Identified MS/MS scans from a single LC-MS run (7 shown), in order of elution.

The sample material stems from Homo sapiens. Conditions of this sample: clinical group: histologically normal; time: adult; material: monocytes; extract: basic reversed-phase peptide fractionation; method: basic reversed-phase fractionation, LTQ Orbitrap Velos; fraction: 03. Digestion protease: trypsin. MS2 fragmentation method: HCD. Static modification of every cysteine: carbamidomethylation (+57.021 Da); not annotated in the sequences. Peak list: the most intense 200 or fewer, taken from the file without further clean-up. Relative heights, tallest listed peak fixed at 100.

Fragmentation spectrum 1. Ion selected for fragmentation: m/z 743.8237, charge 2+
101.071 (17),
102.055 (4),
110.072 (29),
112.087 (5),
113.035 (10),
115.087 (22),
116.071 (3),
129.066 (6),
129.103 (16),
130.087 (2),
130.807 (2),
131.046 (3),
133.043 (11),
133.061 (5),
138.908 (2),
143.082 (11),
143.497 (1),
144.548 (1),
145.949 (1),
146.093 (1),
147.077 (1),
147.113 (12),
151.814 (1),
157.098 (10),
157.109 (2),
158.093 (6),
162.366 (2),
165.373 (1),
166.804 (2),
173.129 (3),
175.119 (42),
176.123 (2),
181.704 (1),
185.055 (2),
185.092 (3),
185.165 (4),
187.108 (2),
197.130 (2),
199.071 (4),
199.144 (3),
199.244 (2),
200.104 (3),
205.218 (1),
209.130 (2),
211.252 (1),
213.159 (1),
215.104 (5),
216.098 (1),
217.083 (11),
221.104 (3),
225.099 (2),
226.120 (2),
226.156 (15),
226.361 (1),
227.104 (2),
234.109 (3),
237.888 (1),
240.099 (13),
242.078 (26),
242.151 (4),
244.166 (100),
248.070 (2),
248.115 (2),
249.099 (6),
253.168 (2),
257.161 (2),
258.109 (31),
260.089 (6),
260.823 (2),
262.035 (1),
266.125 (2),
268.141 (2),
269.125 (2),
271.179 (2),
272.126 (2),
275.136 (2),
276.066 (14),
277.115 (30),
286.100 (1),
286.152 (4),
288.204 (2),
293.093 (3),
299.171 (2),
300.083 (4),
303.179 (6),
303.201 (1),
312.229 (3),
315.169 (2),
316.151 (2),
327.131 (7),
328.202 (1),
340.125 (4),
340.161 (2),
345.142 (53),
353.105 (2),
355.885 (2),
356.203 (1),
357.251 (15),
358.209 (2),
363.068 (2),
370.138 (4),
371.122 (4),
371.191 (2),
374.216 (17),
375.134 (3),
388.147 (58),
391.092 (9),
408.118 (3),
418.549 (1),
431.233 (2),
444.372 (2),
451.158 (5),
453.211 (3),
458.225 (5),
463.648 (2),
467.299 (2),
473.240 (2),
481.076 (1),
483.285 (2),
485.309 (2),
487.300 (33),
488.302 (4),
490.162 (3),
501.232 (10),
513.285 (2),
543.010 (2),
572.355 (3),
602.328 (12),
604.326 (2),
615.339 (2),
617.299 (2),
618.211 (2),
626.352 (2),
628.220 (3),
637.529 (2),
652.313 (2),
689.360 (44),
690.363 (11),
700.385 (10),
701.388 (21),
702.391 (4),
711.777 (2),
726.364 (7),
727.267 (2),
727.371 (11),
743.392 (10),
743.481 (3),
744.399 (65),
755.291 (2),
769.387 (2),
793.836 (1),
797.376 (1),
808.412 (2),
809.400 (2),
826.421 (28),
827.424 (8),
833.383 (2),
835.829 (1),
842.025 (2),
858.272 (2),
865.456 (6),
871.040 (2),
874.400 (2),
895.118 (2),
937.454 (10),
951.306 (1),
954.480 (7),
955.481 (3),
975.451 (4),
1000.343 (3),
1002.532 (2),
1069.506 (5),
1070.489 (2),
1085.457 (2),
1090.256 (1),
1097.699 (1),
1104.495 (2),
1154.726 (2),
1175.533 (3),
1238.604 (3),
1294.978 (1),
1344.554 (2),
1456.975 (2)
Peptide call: (carb)-VDCDQHSDIAQR
Probability correct: 0.99
Close rivals: none found
Ion assignments: y1 175.119, y2 303.179, y3 374.216, y4 487.300, y5 602.328, y6 689.360, y7 826.421, y8 954.480, y9 1069.506, y11 1344.554, b1 143.082, b2 258.109, b8 1000.343, y1-18 157.109, y1-17 158.093, y2-17 286.152, y3-18 356.203, y7-18 808.412, y7-17 809.400, y8-17 937.454, b2-18 240.099, a1 115.087, internal-SDI 316.151, internal-HSD 340.125, internal-DCD 391.092, internal-HSDI 453.211, immonium Q 101.071, immonium H 110.072, immonium R-17 112.087, immonium C(cam) 133.043, y1 isotope 176.123, y4 isotope 488.302, y6 isotope 690.363, y7 isotope 827.424, y8 isotope 955.481

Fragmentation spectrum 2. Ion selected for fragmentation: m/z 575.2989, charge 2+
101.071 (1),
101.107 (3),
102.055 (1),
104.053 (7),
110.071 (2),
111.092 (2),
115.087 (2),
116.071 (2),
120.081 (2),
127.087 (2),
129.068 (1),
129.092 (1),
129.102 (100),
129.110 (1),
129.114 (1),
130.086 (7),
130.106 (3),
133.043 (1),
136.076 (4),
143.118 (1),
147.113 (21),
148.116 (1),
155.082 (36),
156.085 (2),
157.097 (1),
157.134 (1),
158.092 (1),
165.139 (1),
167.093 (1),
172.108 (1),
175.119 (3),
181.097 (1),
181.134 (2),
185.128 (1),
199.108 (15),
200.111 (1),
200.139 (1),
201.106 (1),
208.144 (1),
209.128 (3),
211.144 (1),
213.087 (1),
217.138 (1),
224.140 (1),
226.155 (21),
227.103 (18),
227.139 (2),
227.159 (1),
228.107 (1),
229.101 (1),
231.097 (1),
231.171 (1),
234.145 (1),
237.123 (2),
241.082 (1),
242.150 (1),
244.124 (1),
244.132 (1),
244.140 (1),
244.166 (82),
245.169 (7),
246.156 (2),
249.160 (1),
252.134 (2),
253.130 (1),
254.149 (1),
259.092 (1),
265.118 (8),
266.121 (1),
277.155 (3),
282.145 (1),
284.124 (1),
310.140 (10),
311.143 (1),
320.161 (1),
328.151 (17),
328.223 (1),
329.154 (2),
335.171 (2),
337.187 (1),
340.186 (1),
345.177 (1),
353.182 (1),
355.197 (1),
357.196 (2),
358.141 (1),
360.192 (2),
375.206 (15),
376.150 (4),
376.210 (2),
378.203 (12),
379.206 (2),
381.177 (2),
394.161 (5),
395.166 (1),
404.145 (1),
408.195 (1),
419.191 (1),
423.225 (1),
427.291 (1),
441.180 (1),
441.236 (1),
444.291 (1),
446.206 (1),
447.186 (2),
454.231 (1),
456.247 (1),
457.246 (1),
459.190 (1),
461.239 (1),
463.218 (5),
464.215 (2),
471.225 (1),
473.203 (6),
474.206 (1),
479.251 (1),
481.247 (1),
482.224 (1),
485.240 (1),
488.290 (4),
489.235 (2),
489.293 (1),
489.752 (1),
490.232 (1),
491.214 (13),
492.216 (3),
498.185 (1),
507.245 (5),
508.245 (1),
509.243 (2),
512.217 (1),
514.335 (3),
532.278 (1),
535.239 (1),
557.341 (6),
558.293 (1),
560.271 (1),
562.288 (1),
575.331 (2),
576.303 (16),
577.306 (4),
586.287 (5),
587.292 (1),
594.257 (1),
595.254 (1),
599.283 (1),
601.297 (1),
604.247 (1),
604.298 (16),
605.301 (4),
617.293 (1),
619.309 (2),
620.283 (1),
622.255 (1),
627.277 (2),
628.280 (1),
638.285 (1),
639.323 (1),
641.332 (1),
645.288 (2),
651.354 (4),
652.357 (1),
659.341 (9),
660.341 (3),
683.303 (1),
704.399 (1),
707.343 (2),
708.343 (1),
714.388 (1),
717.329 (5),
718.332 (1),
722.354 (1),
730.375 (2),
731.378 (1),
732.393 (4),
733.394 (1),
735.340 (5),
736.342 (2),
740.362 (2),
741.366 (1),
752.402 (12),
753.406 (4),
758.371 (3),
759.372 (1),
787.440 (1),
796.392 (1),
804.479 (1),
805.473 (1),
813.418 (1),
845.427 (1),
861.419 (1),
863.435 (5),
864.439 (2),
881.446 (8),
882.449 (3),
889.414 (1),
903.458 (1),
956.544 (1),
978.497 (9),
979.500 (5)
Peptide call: (carb)-KPETYLMPK
Probability correct: 0.90
Close rivals: none found
Ion assignments: y1 147.113, y2 244.166, y3 375.206, y4 488.290, y5 651.354, y6 752.402, y7 881.446, y8 978.497, y8^2 489.752, b1 172.108, y1-18 129.102, y1-17 130.086, y2-18 226.155, y2-17 227.139, y3-18 357.196, y7-18 863.435, b2-17 252.134, b3-17 381.177, b4-17 482.224, b5-17 645.288, b6-17 758.371, b7-17 889.414, internal-PET-18 310.140, internal-PET 328.151, internal-TYL-18 360.192, internal-ETY-18 376.150, internal-TYL 378.203, internal-ETY 394.161, internal-YLM 408.195, internal-PETY 491.214, internal-ETYL 507.245, internal-TYLM 509.243, internal-PETYL 604.298, internal-PETYLM 735.340, immonium K 101.107, immonium E 102.055, immonium M 104.053, immonium Y 136.076, y1 isotope 148.116, y2-18 isotope 227.159, y2 isotope 245.169, internal-PET-18 isotope 311.143, internal-PET isotope 329.154, y3 isotope 376.210, internal-TYL isotope 379.206, internal-ETY isotope 395.166, y4 isotope 489.293, internal-PETY isotope 492.216, internal-ETYL isotope 508.245, internal-PETYL isotope 605.301, y5 isotope 652.357, internal-PETYLM isotope 736.342, y6 isotope 753.406, b6-17 isotope 759.372, y7-18 isotope 864.439, y7 isotope 882.449, y8 isotope 979.500

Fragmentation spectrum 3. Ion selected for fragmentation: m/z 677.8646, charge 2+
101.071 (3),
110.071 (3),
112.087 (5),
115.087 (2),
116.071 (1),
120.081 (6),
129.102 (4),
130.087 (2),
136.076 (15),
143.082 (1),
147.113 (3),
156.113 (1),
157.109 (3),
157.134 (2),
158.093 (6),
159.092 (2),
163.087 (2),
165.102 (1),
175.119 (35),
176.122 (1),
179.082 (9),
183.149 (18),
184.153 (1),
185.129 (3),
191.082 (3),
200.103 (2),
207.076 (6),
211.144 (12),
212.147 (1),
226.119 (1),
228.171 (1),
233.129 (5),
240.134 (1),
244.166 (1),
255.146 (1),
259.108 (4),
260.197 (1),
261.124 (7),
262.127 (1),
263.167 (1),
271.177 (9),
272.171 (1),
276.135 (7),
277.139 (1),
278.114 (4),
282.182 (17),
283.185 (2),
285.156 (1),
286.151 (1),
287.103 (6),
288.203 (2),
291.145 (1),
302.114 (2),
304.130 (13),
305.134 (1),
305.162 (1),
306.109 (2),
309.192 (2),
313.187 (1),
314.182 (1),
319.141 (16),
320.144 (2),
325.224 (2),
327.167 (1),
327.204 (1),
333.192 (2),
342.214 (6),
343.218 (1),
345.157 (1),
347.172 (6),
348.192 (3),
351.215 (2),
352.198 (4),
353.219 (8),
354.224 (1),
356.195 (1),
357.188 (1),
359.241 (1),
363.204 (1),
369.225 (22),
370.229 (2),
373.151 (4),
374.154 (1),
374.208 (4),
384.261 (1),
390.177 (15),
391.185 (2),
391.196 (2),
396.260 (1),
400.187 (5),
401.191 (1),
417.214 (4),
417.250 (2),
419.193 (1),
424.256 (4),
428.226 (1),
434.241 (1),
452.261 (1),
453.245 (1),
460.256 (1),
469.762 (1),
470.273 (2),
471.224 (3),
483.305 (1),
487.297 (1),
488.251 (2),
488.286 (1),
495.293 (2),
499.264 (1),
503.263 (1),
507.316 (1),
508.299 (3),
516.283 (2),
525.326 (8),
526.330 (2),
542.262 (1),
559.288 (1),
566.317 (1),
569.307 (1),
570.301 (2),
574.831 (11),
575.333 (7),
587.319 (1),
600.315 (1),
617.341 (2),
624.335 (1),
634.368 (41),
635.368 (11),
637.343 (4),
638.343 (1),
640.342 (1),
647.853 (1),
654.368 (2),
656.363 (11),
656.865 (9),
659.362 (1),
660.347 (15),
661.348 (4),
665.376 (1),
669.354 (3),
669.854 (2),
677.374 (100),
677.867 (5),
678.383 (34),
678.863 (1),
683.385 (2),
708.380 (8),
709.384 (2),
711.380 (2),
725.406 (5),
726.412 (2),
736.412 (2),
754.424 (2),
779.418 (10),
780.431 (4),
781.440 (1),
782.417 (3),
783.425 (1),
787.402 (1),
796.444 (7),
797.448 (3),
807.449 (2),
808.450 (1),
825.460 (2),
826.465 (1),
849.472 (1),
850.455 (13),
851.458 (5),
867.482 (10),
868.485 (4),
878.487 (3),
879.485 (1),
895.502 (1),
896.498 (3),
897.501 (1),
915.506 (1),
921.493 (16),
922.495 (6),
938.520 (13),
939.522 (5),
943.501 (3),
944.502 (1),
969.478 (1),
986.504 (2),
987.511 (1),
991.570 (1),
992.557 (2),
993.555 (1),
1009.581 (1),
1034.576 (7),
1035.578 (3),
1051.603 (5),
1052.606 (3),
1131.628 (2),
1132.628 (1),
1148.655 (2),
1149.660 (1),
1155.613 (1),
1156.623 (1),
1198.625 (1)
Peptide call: (carb)-YPLAAAAERPPR
Probability correct: 0.99
Close rivals: none found
Ion assignments: y1 175.119, y2 272.171, y3 369.225, y4 525.326, y5 654.368, y6 725.406, y6^2 363.204, y7 796.444, y8 867.482, y8^2 434.241, y9 938.520, y9^2 469.762, y10 1051.603, y11 1148.655, y11^2 574.831, b1 207.076, b2 304.130, b3 417.214, b4 488.251, b5 559.288, b9 986.504, y1-18 157.109, y1-17 158.093, y2-17 255.146, y3-18 351.215, y3-17 352.198, y4-18 507.316, y4-17 508.299, y5-17 637.343, y6-17 708.380, y7-17 779.418, y8-18 849.472, y8-17 850.455, y9-17 921.493, y10-17 1034.576, y11-17 1131.628, y11-17^2 566.317, b9-17 969.478, a1 179.082, a2 276.135, a4 460.256, prec-17^2 669.354, prec^2 677.867, internal-AA-28 115.087, internal-AA 143.082, internal-LA-28 157.134, internal-PL-28 183.149, internal-LA 185.129, internal-PL 211.144, internal-PLA 282.182, internal-AAAA 285.156, internal-ER 286.151, internal-LAAA 327.204, internal-PLAA 353.219, internal-AER 357.188, internal-PLAAA 424.256, internal-AAER 428.226, internal-PLAAAA 495.293, immonium R-17 112.087, immonium Y 136.076, y1 isotope 176.122, internal-PL-28 isotope 184.153, internal-PL isotope 212.147, a2 isotope 277.139, internal-PLA isotope 283.185, b2 isotope 305.134, internal-PLAA isotope 354.224, y3 isotope 370.229, y4 isotope 526.330, y11^2 isotope 575.333, y5-17 isotope 638.343, prec-17^2 isotope 669.854, y6-17 isotope 709.384, y6 isotope 726.412, y7 isotope 797.448, y8-17 isotope 851.458, y8 isotope 868.485, y9-17 isotope 922.495, y9 isotope 939.522, b9 isotope 987.511, y10-17 isotope 1035.578, y10 isotope 1052.606, y11-17 isotope 1132.628, y11 isotope 1149.660

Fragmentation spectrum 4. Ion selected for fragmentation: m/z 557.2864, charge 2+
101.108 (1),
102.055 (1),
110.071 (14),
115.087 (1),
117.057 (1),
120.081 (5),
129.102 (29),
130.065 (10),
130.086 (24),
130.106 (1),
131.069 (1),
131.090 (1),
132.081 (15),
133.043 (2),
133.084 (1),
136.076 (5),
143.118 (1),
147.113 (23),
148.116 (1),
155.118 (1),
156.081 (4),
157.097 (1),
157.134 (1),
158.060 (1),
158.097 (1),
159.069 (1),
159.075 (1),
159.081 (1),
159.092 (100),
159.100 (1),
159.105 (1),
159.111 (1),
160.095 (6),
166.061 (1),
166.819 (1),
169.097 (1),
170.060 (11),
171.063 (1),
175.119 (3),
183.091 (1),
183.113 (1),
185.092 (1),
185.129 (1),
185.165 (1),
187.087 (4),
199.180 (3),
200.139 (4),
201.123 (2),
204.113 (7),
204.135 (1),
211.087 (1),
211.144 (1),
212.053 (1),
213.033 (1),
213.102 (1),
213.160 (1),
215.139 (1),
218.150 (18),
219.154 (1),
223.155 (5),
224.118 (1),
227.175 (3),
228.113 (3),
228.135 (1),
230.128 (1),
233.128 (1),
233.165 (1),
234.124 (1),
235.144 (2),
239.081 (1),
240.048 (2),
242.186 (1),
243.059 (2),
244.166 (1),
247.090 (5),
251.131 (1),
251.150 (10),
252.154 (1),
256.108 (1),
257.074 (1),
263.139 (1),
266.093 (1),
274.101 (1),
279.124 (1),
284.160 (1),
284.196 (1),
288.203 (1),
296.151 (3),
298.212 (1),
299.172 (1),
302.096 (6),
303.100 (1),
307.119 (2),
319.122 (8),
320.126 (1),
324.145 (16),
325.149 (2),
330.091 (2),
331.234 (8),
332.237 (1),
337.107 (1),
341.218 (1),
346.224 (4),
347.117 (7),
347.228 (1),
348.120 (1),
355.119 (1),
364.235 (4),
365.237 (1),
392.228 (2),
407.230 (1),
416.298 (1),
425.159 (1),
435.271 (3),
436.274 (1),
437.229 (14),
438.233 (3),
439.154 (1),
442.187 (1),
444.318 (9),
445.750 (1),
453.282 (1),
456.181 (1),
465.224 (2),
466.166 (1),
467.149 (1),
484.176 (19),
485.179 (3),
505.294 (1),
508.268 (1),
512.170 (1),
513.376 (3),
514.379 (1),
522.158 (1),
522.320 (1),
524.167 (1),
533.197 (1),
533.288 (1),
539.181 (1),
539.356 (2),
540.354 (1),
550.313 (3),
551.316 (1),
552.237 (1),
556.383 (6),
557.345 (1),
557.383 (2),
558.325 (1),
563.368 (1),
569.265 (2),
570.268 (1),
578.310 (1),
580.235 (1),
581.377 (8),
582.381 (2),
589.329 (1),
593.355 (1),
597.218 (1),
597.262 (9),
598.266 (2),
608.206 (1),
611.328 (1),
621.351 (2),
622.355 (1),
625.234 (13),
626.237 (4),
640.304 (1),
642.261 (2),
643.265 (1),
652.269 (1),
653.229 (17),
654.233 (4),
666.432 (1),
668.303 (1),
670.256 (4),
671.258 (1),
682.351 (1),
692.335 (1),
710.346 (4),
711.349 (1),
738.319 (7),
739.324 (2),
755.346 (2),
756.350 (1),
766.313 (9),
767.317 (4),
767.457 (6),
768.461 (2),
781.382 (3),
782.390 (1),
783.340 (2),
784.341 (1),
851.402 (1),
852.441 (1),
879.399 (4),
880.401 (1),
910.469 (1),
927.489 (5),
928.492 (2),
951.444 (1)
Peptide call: WCWHLLAK
Probability correct: 0.99
Close rivals: none found
Ion assignments: y1 147.113, y2 218.150, y3 331.234, y4 444.318, y5 581.377, y6 767.457, y7 927.489, b2 347.117, b3 533.197, b4 670.256, b5 783.340, y1-18 129.102, y1-17 130.086, y2-18 200.139, y2-17 201.123, y7-17 910.469, a2 319.122, a4 642.261, a5 755.346, internal-LA-28 157.134, internal-LA 185.129, internal-LL-28 199.180, internal-HL-28 223.155, internal-LL 227.175, internal-HL 251.150, internal-WH-28 296.151, internal-LLA 298.212, internal-WH 324.145, internal-HLL 364.235, internal-HLLA 435.271, internal-WHL 437.229, internal-CWH 484.176, internal-WHLL 550.313, internal-CWHL 597.262, immonium K 101.108, immonium H 110.071, immonium C(cam) 133.043, immonium W 159.092, y1-18 isotope 130.106, y1-17 isotope 131.090, y1 isotope 148.116, y2 isotope 219.154, internal-HL isotope 252.154, a2 isotope 320.126, internal-WH isotope 325.149, y3 isotope 332.237, b2 isotope 348.120, internal-HLL isotope 365.237, internal-HLLA isotope 436.274, internal-WHL isotope 438.233, internal-CWH isotope 485.179, internal-WHLL isotope 551.316, y5 isotope 582.381, internal-CWHL isotope 598.266, a4 isotope 643.265, b4 isotope 671.258, a5 isotope 756.350, y6 isotope 768.461, b5 isotope 784.341, y7 isotope 928.492

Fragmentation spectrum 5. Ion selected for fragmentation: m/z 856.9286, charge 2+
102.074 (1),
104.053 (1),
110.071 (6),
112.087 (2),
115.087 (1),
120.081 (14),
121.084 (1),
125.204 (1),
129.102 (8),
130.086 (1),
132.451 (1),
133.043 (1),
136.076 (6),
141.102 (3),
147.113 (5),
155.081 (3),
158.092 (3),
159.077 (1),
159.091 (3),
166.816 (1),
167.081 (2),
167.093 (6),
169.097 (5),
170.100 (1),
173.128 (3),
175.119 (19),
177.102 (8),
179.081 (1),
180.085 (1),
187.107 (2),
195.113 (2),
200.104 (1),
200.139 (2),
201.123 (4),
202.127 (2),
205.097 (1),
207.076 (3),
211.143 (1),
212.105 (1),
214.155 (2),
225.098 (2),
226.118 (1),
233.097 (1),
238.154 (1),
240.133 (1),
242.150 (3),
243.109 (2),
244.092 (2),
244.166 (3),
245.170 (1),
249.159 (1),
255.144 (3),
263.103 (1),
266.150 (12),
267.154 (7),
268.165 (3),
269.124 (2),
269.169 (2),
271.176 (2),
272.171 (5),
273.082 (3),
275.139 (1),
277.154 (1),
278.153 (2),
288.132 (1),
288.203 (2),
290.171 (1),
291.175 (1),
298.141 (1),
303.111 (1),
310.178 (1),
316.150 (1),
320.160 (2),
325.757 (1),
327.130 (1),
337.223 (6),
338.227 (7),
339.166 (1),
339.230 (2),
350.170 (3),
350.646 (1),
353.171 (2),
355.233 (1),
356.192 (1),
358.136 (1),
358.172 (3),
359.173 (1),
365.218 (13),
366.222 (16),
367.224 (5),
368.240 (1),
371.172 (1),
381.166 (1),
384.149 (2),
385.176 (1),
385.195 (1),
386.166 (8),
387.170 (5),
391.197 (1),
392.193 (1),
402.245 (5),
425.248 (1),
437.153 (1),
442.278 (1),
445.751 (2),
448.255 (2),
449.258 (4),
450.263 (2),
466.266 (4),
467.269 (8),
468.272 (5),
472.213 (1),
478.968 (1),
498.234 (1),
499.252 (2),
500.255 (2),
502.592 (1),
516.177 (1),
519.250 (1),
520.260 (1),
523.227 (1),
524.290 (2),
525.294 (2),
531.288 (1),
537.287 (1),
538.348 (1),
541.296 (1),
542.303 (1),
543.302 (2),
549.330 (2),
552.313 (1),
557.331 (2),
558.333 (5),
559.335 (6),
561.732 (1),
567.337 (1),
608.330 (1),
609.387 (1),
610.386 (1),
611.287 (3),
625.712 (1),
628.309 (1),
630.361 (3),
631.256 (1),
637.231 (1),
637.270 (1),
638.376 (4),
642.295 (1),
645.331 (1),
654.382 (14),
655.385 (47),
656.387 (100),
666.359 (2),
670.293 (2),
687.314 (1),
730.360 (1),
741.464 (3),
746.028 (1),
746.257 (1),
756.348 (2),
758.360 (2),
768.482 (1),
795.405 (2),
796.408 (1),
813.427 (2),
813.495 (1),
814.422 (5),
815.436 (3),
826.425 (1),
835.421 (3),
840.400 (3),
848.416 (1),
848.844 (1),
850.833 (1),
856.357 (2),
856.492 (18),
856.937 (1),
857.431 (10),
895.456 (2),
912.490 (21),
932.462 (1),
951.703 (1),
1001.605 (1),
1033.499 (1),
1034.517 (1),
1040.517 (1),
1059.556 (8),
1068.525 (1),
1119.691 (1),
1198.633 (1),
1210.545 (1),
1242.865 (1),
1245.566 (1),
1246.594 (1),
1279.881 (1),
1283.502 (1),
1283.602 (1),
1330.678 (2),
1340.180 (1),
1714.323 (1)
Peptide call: (carb)-APGNDRFPGLNENLR
Probability correct: 0.99
Close rivals: none found
Ion assignments: y1 175.119, y2 288.203, y3 402.245, y4 531.288, y5 645.331, y7 815.436, y8 912.490, y9 1059.556, y10^2 608.330, y11 1330.678, b2 212.105, b3 269.124, b10 1068.525, y1-17 158.092, y2-17 271.176, y5-17 628.309, y8-17 895.456, y10-17 1198.633, b6-17 637.270, prec-17^2 848.416, immonium R-17 112.087, immonium F 120.081, immonium F isotope 121.084

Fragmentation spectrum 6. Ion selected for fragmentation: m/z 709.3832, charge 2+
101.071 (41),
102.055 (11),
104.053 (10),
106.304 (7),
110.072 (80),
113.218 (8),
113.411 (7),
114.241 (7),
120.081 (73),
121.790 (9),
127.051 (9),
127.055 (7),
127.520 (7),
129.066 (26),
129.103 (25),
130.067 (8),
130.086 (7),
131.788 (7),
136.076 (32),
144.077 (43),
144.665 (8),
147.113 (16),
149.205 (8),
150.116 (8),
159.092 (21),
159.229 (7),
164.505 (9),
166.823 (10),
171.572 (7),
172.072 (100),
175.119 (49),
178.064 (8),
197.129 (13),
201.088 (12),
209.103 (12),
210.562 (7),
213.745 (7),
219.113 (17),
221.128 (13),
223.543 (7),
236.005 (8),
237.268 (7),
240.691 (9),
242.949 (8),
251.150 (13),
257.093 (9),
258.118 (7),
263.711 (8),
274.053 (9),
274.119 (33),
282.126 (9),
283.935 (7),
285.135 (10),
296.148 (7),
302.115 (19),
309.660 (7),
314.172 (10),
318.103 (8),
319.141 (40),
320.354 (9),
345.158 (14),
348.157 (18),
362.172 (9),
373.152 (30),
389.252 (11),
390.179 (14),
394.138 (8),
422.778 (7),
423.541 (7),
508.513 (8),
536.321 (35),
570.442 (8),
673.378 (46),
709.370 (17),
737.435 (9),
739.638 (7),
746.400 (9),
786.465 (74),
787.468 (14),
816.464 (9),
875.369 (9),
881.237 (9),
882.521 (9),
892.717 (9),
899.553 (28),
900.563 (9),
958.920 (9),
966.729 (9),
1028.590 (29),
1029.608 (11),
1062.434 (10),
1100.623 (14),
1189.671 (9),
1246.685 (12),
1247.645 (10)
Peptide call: (ac)-EFAEILHFTLR
Probability correct: 0.90
Close rivals: none found
Ion assignments: y1 175.119, y3 389.252, y4 536.321, y5 673.378, y6 786.465, y7 899.553, y8 1028.590, y10 1246.685, y7-17 882.521, a3 362.172, internal-AEI 314.172, internal-FAE 348.157, immonium E 102.055, immonium H 110.072, immonium F 120.081, y6 isotope 787.468, y7 isotope 900.563

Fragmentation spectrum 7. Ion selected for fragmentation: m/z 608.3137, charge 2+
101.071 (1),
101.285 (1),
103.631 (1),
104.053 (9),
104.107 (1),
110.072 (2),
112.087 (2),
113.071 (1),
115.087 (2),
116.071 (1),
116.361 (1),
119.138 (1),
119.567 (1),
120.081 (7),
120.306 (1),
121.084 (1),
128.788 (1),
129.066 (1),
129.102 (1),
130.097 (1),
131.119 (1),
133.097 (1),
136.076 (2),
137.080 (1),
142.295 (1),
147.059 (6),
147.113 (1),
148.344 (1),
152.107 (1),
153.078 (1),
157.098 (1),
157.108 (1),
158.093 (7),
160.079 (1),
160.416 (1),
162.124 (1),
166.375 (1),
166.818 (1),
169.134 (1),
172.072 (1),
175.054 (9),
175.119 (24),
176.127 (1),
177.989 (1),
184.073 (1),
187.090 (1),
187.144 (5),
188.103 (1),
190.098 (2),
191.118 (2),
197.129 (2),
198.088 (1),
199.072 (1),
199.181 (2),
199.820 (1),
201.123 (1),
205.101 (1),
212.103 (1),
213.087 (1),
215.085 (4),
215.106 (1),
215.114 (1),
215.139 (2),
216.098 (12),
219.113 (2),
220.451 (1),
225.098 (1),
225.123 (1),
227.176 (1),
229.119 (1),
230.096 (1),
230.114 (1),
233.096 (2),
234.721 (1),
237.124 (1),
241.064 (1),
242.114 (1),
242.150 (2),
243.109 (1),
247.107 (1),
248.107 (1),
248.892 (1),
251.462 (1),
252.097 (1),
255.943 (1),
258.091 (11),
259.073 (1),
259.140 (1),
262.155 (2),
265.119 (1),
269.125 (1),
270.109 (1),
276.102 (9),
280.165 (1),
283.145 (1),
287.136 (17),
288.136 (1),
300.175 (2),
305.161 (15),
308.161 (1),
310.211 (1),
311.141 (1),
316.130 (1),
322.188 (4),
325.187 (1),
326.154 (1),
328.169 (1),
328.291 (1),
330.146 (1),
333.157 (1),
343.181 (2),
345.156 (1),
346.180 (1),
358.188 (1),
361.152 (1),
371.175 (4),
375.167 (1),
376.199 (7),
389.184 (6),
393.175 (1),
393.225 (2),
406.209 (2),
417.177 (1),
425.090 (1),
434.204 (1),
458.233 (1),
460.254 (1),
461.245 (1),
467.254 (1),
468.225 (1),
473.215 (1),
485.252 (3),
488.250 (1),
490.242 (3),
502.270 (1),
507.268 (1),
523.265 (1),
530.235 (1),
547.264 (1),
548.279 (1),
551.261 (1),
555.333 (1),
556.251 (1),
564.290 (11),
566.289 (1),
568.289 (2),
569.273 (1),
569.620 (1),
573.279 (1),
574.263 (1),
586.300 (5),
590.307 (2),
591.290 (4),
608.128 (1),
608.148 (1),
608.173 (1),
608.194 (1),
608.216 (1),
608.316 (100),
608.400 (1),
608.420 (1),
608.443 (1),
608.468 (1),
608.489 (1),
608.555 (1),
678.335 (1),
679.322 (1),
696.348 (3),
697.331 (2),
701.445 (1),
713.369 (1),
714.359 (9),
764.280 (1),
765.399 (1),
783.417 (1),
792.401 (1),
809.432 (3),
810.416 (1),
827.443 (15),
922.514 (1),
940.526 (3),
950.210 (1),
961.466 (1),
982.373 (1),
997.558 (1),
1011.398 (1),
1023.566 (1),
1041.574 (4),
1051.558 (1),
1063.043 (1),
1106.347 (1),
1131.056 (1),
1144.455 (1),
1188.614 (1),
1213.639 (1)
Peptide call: (carb)-MTILQTYFR
Probability correct: 0.99
Close rivals: none found
Ion assignments: y1 175.119, y2 322.188, y3 485.252, y4 586.300, y5 714.359, y6 827.443, y7 940.526, y8 1041.574, b1 175.054, b2 276.102, b3 389.184, b4 502.270, y1-18 157.108, y1-17 158.093, y2-17 305.161, y3-17 468.225, y4-18 568.289, y4-17 569.273, y5-18 696.348, y5-17 697.331, y6-18 809.432, y6-17 810.416, y7-18 922.514, y8-18 1023.566, b2-18 258.091, b3-18 371.175, b6-18 713.369, a1 147.059, a2 248.107, prec^2 608.316, internal-TI-28 187.144, internal-TI-18 197.129, internal-IL-28 199.181, internal-QT-18 212.103, internal-TI 215.139, internal-IL 227.176, internal-QT 230.114, internal-TY-28 237.124, internal-LQ 242.150, internal-TY-18 247.107, internal-TY 265.119, internal-YF-28 283.145, internal-YF 311.141, internal-QTY-18 375.167, internal-QTY 393.175, immonium Q 101.071, immonium M 104.053, immonium R-17 112.087, immonium F 120.081, immonium Y 136.076, immonium F isotope 121.084, immonium Y isotope 137.080